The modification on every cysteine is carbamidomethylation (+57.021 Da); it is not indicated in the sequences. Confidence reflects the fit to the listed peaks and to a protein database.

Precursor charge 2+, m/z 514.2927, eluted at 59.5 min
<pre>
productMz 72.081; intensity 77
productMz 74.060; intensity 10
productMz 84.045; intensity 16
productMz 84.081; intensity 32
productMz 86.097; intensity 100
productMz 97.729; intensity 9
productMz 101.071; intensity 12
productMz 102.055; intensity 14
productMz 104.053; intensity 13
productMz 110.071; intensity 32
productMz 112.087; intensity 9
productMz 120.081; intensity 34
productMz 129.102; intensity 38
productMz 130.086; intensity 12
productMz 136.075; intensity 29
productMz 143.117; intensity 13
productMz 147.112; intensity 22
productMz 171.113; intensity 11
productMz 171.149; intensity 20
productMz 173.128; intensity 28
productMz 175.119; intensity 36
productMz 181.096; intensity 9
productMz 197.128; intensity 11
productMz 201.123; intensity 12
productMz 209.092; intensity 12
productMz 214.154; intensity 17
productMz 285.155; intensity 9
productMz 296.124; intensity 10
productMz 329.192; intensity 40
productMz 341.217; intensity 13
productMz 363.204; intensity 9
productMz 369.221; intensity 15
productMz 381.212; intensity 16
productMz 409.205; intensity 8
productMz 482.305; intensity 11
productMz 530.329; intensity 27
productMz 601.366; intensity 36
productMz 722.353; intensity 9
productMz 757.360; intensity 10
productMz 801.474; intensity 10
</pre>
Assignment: EPSLAGVQVK
Estimated confidence: 0.90
Alternatives: none found
Formula: C45H78N12O15
Calculated mass: 1026.5710 Da
Mass error: -0.1 ppm
Share of listed intensity explained: 53%
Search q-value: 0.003
Precursor neutral mass: 1026.571 Da
Residues whose order the peaks leave open: E1-P2, S3-L4, G6-V9
Interpreted peaks:
<pre>
productMz 72.081; intensity 77; label imm. V
productMz 74.060; intensity 10; label n/a
productMz 84.045; intensity 16; label imm. E-H2O
productMz 84.081; intensity 32; label imm. K-NH3
productMz 86.097; intensity 100; label imm. L/I
productMz 97.729; intensity 9; label n/a
productMz 101.071; intensity 12; label imm. Q
productMz 102.055; intensity 14; label a1
productMz 104.053; intensity 13; label n/a
productMz 110.071; intensity 32; label n/a
productMz 112.087; intensity 9; label n/a
productMz 120.081; intensity 34; label n/a
productMz 129.102; intensity 38; label y1-H2O
productMz 130.086; intensity 12; label y1-NH3
productMz 136.075; intensity 29; label n/a
productMz 143.117; intensity 13; label n/a
productMz 147.112; intensity 22; label y1
productMz 171.113; intensity 11; label n/a
productMz 171.149; intensity 20; label n/a
productMz 173.128; intensity 28; label n/a
productMz 175.119; intensity 36; label n/a
productMz 181.096; intensity 9; label n/a
productMz 197.128; intensity 11; label n/a
productMz 201.123; intensity 12; label n/a
productMz 209.092; intensity 12; label b2-H2O
productMz 214.154; intensity 17; label n/a
productMz 285.155; intensity 9; label int. GVQ
productMz 296.124; intensity 10; label b3-H2O
productMz 329.192; intensity 40; label n/a
productMz 341.217; intensity 13; label int. LAGV
productMz 363.204; intensity 9; label n/a
productMz 369.221; intensity 15; label n/a
productMz 381.212; intensity 16; label n/a
productMz 409.205; intensity 8; label b4-H2O
productMz 482.305; intensity 11; label n/a
productMz 530.329; intensity 27; label y5
productMz 601.366; intensity 36; label y6
productMz 722.353; intensity 9; label n/a
productMz 757.360; intensity 10; label n/a
productMz 801.474; intensity 10; label y8
</pre>

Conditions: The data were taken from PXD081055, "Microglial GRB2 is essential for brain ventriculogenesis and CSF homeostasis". The sample was taken from Mus musculus. Recorded for this sample: material: whole brain; genotype: microglia-specific Grb2 knockout (Cx3cr1-Cre Grb2 fl/fl); health: hydrocephalus. The enzyme used for digestion was trypsin. Fragmentation: HCD; instrument: Q Exactive Plus.